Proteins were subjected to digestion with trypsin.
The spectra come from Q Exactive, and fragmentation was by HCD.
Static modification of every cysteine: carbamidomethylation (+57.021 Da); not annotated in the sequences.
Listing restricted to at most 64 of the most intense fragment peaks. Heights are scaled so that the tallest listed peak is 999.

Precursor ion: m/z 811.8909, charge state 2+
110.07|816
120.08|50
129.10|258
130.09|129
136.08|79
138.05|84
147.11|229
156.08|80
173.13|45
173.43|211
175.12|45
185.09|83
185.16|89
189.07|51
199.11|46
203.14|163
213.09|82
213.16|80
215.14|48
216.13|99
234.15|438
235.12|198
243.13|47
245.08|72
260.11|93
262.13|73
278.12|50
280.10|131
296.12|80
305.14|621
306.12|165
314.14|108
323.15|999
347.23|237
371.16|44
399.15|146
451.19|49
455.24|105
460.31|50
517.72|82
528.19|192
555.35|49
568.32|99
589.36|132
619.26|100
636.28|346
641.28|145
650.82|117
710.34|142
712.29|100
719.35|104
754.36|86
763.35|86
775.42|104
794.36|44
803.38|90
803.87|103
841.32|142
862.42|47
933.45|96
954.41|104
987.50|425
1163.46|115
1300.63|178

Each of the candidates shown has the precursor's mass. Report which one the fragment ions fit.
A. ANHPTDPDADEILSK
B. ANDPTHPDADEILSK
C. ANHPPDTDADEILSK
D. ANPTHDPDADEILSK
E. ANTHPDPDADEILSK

Candidate A.

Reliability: very high
Fragment matches:
* 147.11 = y1
* 234.15 = y2
* 347.23 = y3
* 460.31 = y4
* 589.36 = y5
* 775.42 = y7
* 987.50 = y9
* 1300.63 = y12
* 650.82 = y12++
* 719.35 = y13++
* 323.15 = b3
* 636.28 = b6
* 517.72 = b10++
* 1163.46 = b11
* 129.10 = y1-H2O
* 130.09 = y1-NH3
* 216.13 = y2-H2O
* 710.34 = y13-H2O++
* 305.14 = b3-H2O
* 306.12 = b3-NH3
* 619.26 = b6-NH3
* 451.19 = b9-H2O++
* 803.38 = prec-NH3++
* 185.09 = int DP-CO
* 199.11 = int PT
* 213.09 = int DP
* 215.14 = int EI-CO
* 235.12 = int HP
* 243.13 = int EI
* 245.08 = int DE
* 296.12 = int PTD-H2O
* 314.14 = int PTD
* 399.15 = int DPDA
* 528.19 = int PDADE
* 641.28 = int PDADEI
* 110.07 = H immonium
* 803.87 = prec-NH3++ iso1